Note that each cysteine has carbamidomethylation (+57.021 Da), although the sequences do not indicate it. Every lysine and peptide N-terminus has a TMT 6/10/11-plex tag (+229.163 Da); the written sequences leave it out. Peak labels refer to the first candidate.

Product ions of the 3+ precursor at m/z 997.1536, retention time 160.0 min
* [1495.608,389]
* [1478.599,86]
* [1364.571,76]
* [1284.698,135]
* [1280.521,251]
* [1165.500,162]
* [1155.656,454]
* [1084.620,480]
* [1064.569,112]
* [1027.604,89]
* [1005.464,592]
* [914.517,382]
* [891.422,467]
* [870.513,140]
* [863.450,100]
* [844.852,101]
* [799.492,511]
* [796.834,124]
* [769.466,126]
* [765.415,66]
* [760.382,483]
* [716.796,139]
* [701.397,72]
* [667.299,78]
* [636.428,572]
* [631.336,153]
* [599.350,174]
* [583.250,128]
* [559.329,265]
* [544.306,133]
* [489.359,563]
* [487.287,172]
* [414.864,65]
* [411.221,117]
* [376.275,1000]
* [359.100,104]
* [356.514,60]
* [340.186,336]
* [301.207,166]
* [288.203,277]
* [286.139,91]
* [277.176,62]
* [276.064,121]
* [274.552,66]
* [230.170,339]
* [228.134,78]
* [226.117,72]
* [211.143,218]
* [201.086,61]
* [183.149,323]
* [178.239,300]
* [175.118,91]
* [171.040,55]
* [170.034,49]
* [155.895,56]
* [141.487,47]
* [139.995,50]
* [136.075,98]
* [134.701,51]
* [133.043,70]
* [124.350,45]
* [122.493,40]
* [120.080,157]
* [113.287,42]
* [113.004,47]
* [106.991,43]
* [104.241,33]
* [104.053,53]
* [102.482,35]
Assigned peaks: immonium M = 104.053, immonium F = 120.080, immonium C(cam) = 133.043, immonium Y = 136.075, internal PL-CO = 183.149, internal EA = 201.086, internal PL = 211.143, whole tag = 230.170, internal CD = 276.064, internal GLD = 286.139, b1 = 301.207, internal PLE = 340.186, y1 = 376.275, internal PLEA = 411.221, b2 = 487.287, y2 = 489.359, b3 = 544.306, b4 = 631.336, y3 = 636.428, b5 = 760.382, y4 = 799.492, b6 = 891.422, y5 = 914.517, b7 = 1005.464, y6 = 1027.604, y7 = 1084.620, y8 = 1155.656, b8 = 1165.500, b9 = 1280.521, y9 = 1284.698, b11-NH3 = 1478.599, b11 = 1495.608
Interpretation: AWGSEMNCDTNPLEAGLDYFIK
Assignment confidence: high, 99%
Next best: nothing close
Modified residues: only the fixed ones
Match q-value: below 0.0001
Protein match: Dimethylglycine dehydrogenase (DMGDH, A0ABI7YBQ1)
Location: 724-745
Observed mass: 2988.439 Da
Residues whose order the peaks leave open: T10-N11, P12-L13
Further peaks fit a co-eluting peptide: ESIPLTFSEDCLYLNIYTPVDLR (3+), giving y1 = 175.118, y2 = 288.203, b3 = 559.329, y5 = 599.350, b5 = 769.466, b6 = 870.513

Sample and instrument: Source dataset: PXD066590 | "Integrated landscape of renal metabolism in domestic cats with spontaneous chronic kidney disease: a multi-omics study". This sample is of Felis catus origin. The sample: material: kidney cortex. The protease here was trypsin. These spectra were measured on Orbitrap Fusion Lumos.